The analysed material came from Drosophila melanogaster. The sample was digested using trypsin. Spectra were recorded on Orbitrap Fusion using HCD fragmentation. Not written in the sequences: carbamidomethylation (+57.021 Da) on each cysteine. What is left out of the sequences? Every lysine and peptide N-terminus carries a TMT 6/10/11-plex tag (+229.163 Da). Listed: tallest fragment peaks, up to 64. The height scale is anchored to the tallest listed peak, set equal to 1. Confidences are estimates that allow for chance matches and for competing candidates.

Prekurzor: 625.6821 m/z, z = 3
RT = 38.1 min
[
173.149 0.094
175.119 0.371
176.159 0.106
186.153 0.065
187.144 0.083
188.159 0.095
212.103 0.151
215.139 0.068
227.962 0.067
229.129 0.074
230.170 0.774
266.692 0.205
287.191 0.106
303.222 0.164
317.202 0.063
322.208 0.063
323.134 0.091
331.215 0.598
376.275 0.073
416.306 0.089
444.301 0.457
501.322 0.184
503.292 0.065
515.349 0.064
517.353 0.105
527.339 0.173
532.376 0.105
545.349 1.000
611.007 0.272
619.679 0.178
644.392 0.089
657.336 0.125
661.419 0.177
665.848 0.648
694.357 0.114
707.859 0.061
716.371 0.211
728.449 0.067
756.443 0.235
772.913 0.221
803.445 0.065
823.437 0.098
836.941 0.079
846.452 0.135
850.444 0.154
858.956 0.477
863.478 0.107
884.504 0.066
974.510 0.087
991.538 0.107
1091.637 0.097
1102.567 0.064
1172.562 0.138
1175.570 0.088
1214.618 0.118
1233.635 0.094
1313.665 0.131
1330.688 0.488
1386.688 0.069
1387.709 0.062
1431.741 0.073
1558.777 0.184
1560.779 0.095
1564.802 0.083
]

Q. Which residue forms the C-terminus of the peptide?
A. Arginine [R].

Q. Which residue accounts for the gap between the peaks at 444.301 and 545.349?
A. The residue mass of threonine (T) is 101.048, which matches the gap of 101.048.

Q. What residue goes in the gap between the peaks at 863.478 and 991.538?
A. The peaks are 128.060 apart, matching glutamine (Q) with residue mass 128.059.

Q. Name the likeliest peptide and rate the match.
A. TLTPNQQSDEKR
Chance of being right: 99%

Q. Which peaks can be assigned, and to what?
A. {"y(1)": 175.119, "int. LT-CO": 187.144, "int. PN": 212.103, "int. LT": 215.139, "cleaved tag": 230.170, "y(2)(2+)": 266.692, "a(1)": 303.222, "y(3)-H2O(2+)": 322.208, "b(1)": 331.215, "a(2)": 416.306, "b(2)": 444.301, "y(2)-NH3": 515.349, "a(3)": 517.353, "b(3)-H2O": 527.339, "y(2)": 532.376, "b(3)": 545.349, "prec-H2O(3+)": 619.679, "y(3)-NH3": 644.392, "y(9)-NH3(2+)": 657.336, "y(3)": 661.419, "y(9)(2+)": 665.848, "y(10)-NH3(2+)": 707.859, "y(10)(2+)": 716.371, "a(5)": 728.449, "b(5)": 756.443, "y(11)(2+)": 772.913, "y(5)-NH3": 846.452, "y(5)": 863.478, "b(6)": 884.504, "y(6)-NH3": 974.510, "y(6)": 991.538, "y(7)-NH3": 1102.567, "b(9)": 1214.618, "y(8)": 1233.635, "y(9)-NH3": 1313.665, "y(9)": 1330.688, "y(10)": 1431.741}

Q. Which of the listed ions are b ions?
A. b1, b2, b3, b5, b6 and b9.